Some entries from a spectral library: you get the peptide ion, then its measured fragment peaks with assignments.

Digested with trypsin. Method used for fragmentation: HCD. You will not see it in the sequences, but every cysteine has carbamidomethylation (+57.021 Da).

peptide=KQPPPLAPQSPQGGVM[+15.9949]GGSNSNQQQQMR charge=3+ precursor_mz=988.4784
152.056; 76%
163.059; 16%
168.065; 43%
175.119; 33% y1
186.075; 27%
195.112; 14% int(PP)
204.086; 100%
226.118; 36% int(QP)
239.149; 27% b2-H2O
240.133; 31% b2-NH3
257.160; 18% b2
274.091; 29%
366.138; 53%
379.232; 18% int(PPLA)
405.248; 17% int(PPPL)
434.215; 21% y3
476.285; 43% int(PPPLA)
562.273; 24% y4
690.331; 25% y5
715.413; 20% b7-NH3
732.438; 47% b7
818.391; 17% y6
927.476; 14%
932.434; 17% y7
950.027; 15%
960.423; 33% y18^2
980.205; 13%
980.453; 24%
982.799; 23% p-NH3^3
983.467; 14%
984.466; 18%
1019.466; 27% y8
1044.580; 18% b10
1116.495; 44% y21^2
1133.508; 15% y9
1277.566; 13% y11
1334.578; 45% y12
1354.133; 28% y26^2
1417.618; 25% y13-CH4SO
1481.610; 17% y13
P(correct): 90%
Lower-ranked matches: KQPPPLAPQSP[+15.9949]QGGVMGGSNSNQQQQMR [10%]

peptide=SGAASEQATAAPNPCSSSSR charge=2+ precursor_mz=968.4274
152.056; 100%
163.060; 5%
168.065; 32%
175.118; 6% y1
186.076; 20%
192.076; 12%
204.086; 65%
216.087; 20%
216.098; 8% b3
217.081; 5% int(SE)
232.082; 16%
240.098; 5% int(EQ-H2O)
248.077; 5%
258.108; 4% int(EQ)
274.091; 11%
287.134; 6% b4
306.048; 7%
312.049; 5%
330.059; 11%
366.139; 30%
436.215; 5% y4
485.198; 6% b6-H2O
492.066; 7%
702.302; 8% b8
763.305; 5% y7-NH3
780.327; 19% y7
803.352; 5% b9
856.380; 10% b10-H2O
874.389; 8% b10
927.420; 7% b11-H2O
945.426; 17% b11
959.424; 5% p-H2O^2
991.424; 82% y9
1062.460; 41% y10
1133.500; 22% y11
1234.544; 28% y12
1305.582; 17% y13
1416.631; 4%
1433.641; 11% y14
1649.713; 5% y16
P(correct): 99%